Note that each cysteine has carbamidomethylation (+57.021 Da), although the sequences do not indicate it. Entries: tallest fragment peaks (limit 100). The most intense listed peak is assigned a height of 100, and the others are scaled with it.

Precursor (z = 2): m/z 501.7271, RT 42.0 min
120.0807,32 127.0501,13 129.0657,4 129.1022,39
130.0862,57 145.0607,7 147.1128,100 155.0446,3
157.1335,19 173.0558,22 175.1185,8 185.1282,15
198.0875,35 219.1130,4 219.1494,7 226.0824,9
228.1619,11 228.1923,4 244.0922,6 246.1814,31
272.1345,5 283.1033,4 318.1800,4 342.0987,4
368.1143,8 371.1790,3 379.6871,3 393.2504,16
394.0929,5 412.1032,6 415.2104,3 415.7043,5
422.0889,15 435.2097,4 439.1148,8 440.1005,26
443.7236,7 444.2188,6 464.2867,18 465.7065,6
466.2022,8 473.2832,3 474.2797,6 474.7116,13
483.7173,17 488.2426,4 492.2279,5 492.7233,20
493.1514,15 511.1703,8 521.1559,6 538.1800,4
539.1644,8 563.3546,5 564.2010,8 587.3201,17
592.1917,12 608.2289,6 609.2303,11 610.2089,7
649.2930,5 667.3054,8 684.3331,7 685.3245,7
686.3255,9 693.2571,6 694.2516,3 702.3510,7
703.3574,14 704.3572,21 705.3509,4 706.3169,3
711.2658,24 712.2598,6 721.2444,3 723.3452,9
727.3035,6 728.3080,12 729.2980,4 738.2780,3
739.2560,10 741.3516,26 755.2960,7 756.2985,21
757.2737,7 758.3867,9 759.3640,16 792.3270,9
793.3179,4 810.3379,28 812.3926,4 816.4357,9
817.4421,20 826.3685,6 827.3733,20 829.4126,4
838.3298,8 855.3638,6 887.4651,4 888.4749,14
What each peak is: 147.1128 y(1); 246.1814 y(2); 393.2504 y(3); 464.2867 y(4); 563.3546 y(5); 702.3510 y(6); 759.3640 y(7); 415.7043 y(8)++; 444.2188 y(9)++; 173.0558 b(2); 244.0922 b(3); 440.1005 b(5); 539.1644 b(6); 610.2089 b(7); 757.2737 b(8); 129.1022 y(1)-H2O; 130.0862 y(1)-NH3; 684.3331 y(6)-H2O; 741.3516 y(7)-H2O; 371.1790 y(7)-H2O++; 812.3926 y(8)-H2O; 435.2097 y(9)-H2O++; 155.0446 b(2)-H2O; 226.0824 b(3)-H2O; 283.1033 b(4)-H2O; 422.0889 b(5)-H2O; 521.1559 b(6)-H2O; 592.1917 b(7)-H2O; 739.2560 b(8)-H2O; 838.3298 b(9)-H2O; 145.0607 a(2); 412.1032 a(5); 511.1703 a(6); 492.7233 p-H2O++; 129.0657 int. GA; 219.1130 int. AF; 318.1800 int. VAF; 120.0807 immonium F
Shortlist:
  DGAGDVAFVK plus an aluminium ion in place of three protons (+23.958 Da), site not determined (prob. 90%)
Protein's organism: Homo sapiens

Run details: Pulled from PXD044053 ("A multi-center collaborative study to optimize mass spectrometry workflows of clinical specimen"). Species sampled: Homo sapiens. The peptides come from proteins digested with trypsin. Fragmented using HCD.